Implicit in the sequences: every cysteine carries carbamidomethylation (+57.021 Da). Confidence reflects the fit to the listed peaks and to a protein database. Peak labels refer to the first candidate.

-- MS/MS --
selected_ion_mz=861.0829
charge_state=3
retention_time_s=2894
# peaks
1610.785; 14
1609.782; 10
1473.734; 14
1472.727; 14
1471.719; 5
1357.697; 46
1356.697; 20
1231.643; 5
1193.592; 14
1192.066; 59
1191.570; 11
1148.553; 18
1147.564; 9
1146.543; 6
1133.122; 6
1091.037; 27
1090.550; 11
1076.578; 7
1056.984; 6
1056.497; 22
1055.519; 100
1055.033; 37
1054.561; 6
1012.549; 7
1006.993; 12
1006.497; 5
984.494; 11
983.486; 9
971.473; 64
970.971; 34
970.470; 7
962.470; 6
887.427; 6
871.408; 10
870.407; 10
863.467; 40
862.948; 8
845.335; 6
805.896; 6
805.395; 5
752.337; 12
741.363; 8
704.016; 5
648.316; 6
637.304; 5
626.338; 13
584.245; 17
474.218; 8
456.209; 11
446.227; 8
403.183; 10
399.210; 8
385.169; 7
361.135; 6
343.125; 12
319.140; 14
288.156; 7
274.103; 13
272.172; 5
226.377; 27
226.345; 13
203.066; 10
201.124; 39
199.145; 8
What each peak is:
y3 +SHR	399.210
y5 +QV	626.338
y6 +D	741.363
y7 +E	870.407
y8 +L	983.486
y9 +Y	1146.543
y11 +PL	1356.697
y12 +D	1471.719
y16++	970.470
b2 +SI	201.124
b3 +S	288.156
b4 +D	403.183
b5 +A	474.218
b4-H2O	385.169
b5-H2O	456.209
a5	446.227
y7 M+1	871.408
y8 M+1	984.494
First choice: SISDAPAPAYHDPLYLEDQVSHR, 0.99
Modified residues: none | Precursor mass error: +0.9 ppm | Matched intensity: 20% | Bonds covered: 13 of 22 | From protein: Receptor expression-enhancing protein 4 (REEP4, Q9H6H4) | Location: 158-180

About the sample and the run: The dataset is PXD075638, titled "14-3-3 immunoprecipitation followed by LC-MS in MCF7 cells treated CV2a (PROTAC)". The sample derives from Homo sapiens. Experimental condition: strain: MCF7; material: cells; extract: pan-14-3-3 immunoprecipitation. The protease used was trypsin. Tandem mass spectra were obtained on Orbitrap Exploris 480 by means of HCD fragmentation.